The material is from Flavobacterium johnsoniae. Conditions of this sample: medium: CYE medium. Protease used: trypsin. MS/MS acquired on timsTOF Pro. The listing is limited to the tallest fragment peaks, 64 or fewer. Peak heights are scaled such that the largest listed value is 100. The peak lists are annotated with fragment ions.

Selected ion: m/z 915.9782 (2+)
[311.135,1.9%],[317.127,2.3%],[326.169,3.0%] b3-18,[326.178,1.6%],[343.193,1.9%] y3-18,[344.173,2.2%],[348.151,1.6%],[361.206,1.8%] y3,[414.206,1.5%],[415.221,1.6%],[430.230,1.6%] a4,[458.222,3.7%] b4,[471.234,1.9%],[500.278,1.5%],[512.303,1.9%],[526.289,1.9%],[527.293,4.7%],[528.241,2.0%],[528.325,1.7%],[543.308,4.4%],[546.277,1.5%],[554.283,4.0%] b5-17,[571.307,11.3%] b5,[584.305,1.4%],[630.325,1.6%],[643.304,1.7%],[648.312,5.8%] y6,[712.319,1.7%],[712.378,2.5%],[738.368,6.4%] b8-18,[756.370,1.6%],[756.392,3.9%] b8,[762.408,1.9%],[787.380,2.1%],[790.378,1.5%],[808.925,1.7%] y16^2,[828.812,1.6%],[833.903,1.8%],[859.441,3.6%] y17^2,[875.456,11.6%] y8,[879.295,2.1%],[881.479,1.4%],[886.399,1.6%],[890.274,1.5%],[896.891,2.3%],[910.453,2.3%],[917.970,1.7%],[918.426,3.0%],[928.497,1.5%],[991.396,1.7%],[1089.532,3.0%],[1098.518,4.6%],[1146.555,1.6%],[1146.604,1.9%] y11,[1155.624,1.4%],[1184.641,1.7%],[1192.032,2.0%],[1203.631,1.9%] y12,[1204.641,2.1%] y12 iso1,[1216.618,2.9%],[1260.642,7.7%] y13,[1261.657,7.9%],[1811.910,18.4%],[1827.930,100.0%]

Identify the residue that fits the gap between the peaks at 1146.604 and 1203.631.
The two peaks differ by 57.027; this matches glycine (G), residue mass 57.021.

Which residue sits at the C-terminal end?
Lysine, K.

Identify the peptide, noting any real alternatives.
LTENIGGASINLSAEDVK
Estimated probability: 0.99
Could also be: none found

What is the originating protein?
Predicted oxidoreductase (SAMN05444388_103150, A0A1M5KNL2), residues 283 to 300.

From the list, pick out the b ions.
b4, b5 and b8.

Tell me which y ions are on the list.
y3, y6, y8, y11, y12, y13, y16 and y17.

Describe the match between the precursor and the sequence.
Theoretical m/z 915.9758; mass error +2.6 ppm.